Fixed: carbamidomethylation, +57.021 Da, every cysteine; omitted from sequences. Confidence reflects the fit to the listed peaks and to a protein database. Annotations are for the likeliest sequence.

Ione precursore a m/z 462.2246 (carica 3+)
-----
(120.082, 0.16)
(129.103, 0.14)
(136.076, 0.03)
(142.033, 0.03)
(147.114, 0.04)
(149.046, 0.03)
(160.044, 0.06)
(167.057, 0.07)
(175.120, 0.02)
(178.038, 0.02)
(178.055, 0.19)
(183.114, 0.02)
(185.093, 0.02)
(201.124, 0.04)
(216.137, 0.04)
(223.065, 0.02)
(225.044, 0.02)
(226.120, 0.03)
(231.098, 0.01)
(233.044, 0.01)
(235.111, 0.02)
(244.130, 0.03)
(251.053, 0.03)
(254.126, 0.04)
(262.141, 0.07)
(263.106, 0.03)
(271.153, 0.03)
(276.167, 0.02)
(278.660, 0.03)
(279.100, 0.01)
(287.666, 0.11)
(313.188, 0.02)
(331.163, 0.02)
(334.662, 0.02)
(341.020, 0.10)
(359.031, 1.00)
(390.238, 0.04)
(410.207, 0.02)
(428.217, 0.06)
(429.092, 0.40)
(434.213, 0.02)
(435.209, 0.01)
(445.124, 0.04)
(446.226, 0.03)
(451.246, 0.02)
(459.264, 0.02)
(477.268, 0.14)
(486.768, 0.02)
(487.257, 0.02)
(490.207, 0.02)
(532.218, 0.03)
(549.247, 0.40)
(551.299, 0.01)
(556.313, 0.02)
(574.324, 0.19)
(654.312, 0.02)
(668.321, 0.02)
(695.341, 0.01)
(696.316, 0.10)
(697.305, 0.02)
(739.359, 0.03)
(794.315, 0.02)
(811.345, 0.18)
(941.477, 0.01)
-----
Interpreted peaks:
| m/z | ion |
|---|---|
| 120.082 | imm(F) |
| 129.103 | y1-H2O |
| 136.076 | imm(Y) |
| 147.114 | y1 |
| 244.130 | y2-H2O |
| 254.126 | b2-NH3 |
| 262.141 | y2 |
| 271.153 | b2 |
| 278.660 | y5-H2O^2 |
| 287.666 | y5^2 |
| 313.188 | internal PSK |
| 331.163 | internal SKD |
| 390.238 | y3 |
| 428.217 | internal DPSK |
| 434.213 | b3 |
| 459.264 | y4-H2O |
| 477.268 | y4 |
| 532.218 | b4-NH3 |
| 549.247 | b4 |
| 556.313 | y5-H2O |
| 574.324 | y5 |
| 668.321 | a5 |
| 696.316 | b5 |
| 794.315 | b6-NH3 |
| 811.345 | b6 |
Candidate: NRYDFDPSKDK
How sure: confident
Theoretical neutral mass: 1383.6419 Da | Share of listed intensity explained: 43% | Bond coverage: 9 of 10 | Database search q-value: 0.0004 | Order taken from the database: N1-R2

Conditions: Digested with trypsin. How were the spectra acquired? On Orbitrap Fusion Lumos, using HCD.